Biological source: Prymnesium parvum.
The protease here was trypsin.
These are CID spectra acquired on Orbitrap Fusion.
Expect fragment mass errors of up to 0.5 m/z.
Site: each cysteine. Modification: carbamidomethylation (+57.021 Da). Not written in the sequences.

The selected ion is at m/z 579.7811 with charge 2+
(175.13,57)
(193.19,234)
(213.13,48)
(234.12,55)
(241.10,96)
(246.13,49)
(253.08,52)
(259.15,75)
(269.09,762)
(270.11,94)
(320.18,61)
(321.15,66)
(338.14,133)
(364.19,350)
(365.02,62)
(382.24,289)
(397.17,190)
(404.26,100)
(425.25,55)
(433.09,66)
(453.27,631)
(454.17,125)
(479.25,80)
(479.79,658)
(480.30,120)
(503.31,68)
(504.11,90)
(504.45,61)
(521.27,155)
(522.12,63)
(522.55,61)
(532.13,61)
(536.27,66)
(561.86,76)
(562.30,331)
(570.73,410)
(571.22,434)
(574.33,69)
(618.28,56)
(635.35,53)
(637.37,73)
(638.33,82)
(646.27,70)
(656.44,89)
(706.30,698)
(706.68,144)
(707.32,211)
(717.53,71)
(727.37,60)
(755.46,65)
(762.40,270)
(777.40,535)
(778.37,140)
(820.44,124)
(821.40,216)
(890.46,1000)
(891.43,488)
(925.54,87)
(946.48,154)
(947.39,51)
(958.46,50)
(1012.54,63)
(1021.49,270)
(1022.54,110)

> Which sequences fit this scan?
HMLAPPDYSK
How sure: 99%

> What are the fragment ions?
234.12 y2, 397.17 y3, 706.30 y6, 777.40 y7, 890.46 y8, 1021.49 y9, 269.09 b2, 382.24 b3, 453.27 b4, 762.40 b7, 925.54 b8, 1012.54 b9, 364.19 b3-18, 241.10 a2, 425.25 a4, 571.22 precursor-18(2+), 365.02 b3-18+i, 454.17 b4+i, 778.37 y7+i, 891.43 y8+i, 1022.54 y9+i

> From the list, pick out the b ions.
b2, b3, b4, b7, b8 and b9.

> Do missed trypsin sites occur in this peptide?
No, none.